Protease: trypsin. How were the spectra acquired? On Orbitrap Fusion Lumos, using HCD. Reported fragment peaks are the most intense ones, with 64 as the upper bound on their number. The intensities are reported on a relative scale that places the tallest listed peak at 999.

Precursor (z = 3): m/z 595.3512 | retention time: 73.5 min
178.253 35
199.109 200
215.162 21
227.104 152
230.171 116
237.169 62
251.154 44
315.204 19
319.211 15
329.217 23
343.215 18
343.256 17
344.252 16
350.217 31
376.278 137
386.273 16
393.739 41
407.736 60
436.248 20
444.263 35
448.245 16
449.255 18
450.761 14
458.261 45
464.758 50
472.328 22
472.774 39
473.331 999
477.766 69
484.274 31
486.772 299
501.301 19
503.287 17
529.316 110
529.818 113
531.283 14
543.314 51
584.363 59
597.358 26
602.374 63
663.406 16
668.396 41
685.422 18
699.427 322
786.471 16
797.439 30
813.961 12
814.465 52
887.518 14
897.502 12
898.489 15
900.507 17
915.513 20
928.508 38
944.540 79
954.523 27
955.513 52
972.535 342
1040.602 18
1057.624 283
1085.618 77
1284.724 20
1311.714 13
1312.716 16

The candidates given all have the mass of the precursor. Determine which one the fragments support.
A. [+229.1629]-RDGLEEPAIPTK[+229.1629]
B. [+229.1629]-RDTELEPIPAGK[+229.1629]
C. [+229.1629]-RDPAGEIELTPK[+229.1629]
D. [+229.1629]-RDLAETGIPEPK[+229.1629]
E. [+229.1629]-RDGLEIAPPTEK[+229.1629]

(D)
Series b and y, matched ions: 4 for A, 4 for B, 8 for C, 20 for D and 4 for E.

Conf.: 0.99
Annotation:
| m/z | ion |
|---|---|
| 199.109 | internal PE-CO |
| 227.104 | internal PE |
| 230.171 | whole tag |
| 237.169 | y2++ |
| 251.154 | b2++ |
| 343.215 | b4++ |
| 350.217 | y4++ |
| 376.278 | y1 |
| 386.273 | b1 |
| 407.736 | b5++ |
| 449.255 | b6-H2O++ |
| 458.261 | b6++ |
| 473.331 | y2 |
| 477.766 | b7-H2O++ |
| 484.274 | b2-NH3 |
| 486.772 | b7++ |
| 501.301 | b2 |
| 543.314 | b8++ |
| 584.363 | y3-H2O |
| 597.358 | b3-NH3 |
| 602.374 | y3 |
| 668.396 | b4-NH3 |
| 685.422 | b4 |
| 699.427 | y4 |
| 786.471 | a5 |
| 797.439 | b5-NH3 |
| 814.465 | b5 |
| 887.518 | a6 |
| 897.502 | b6-H2O |
| 898.489 | b6-NH3 |
| 915.513 | b6 |
| 944.540 | a7 |
| 954.523 | b7-H2O |
| 955.513 | b7-NH3 |
| 972.535 | b7 |
| 1057.624 | a8 |
| 1085.618 | b8 |
| 1311.714 | b10 |
| 1312.716 | b10 isotope |